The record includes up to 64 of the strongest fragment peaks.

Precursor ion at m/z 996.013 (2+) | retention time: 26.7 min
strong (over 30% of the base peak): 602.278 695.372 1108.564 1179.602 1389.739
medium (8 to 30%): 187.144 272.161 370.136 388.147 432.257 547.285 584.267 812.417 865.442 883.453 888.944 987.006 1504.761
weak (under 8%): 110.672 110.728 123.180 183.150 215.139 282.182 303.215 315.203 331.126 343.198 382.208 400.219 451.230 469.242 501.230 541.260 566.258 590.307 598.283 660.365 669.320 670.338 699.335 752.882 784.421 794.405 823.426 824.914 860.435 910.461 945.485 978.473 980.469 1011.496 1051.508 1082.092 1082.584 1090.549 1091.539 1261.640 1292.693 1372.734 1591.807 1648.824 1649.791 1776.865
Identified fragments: 1108.56 is y(9); 1389.74 is y(12); 1179.60 is y(10); 602.28 is b(7); 695.37 is y(12)^2; 888.94 is y(17)^2; 432.26 is y(3); 883.45 is b(10); 987.01 is p-18^2; 584.27 is b(7)-18; 272.16 is b(3); 187.14 is a(2); 865.44 is b(10)-18; 812.42 is b(9); 1504.76 is y(13); 547.29 is y(4); 343.20 is b(4); 215.14 is b(2); 860.44 is y(16)^2; 824.91 is y(15)^2; 1648.82 is y(15); 794.41 is b(9)-18; 823.43 is y(6); 1292.69 is y(11); 660.37 is y(5); 910.46 is y(7); 382.21 is b(5)-18; 331.13 is AGSD internal; 303.22 is y(2); 282.18 is PIA internal; 469.24 is b(6)-18; 752.88 is y(13)^2; 1090.55 is y(9)-18; 590.31 is y(10)^2; 315.20 is a(4); 1591.81 is y(14); 1776.87 is y(17); 945.49 is y(18)^2; 400.22 is b(5); 699.34 is b(8); 784.42 is a(9); 1091.54 is y(9)-17
Best candidate: TLGAGSDPIAPTSYIDERK
Estimated confidence: 99%
Runners-up: none in contention
Modified residues: none | Chemical formula: C86H139N23O31 | Calculated mass: 1990.0007 Da | Explained intensity: 84% | Protein match: TonB-dependent receptor plug (Celly_2491, F0RI27) | Protein positions: 545-563

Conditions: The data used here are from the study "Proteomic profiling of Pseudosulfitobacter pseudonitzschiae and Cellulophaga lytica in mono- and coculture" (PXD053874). Species in the dataset: Cellulophaga lytica and Pseudosulfitobacter pseudonitzschiae. Experimental condition: material: cells from agar colonies; medium: RMAR agar (1.2% agar). The protease used was trypsin. Instrument: Orbitrap Exploris 480, HCD.